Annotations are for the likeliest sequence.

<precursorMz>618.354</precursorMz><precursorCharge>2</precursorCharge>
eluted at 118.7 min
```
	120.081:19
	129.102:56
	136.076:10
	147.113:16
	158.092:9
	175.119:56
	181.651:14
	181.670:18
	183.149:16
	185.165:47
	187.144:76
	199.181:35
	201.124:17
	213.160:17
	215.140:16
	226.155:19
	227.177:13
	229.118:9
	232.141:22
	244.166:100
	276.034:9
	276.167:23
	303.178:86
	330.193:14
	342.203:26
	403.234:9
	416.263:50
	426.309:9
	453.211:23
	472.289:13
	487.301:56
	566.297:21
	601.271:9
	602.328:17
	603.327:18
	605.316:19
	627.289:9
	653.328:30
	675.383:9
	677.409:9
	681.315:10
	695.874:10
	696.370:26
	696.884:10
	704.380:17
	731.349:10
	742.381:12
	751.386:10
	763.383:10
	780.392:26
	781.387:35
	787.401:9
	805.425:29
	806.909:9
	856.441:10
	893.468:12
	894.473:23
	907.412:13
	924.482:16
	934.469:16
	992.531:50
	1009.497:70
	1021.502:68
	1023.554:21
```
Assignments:
129.102	y1-H2O
147.113	y1
185.165	a2
213.160	b2
226.155	y2-H2O
244.166	y2
330.193	b6-H2O²⁺
453.211	internal DLHS
677.409	b6
696.370	y6
924.482	y8
992.531	b9
1023.554	y9
Best match: VLVDLHSIDPK
Estimated confidence: firm
Modified residues: none | Molecular formula: C56H94N14O17 | Calculated mass: 1234.6921 Da | Intensity explained: 26% | Taxon: Mycobacterium tuberculosis | Measured neutral mass: 1234.693 Da | Stretches of unproven order: V1-L2, D4-L5, S7-D9

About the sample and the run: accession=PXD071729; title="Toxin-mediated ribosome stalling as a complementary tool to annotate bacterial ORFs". The sample under study is from Mycobacterium tuberculosis H37Rv. The protease used was trypsin. MS used: Orbitrap Eclipse.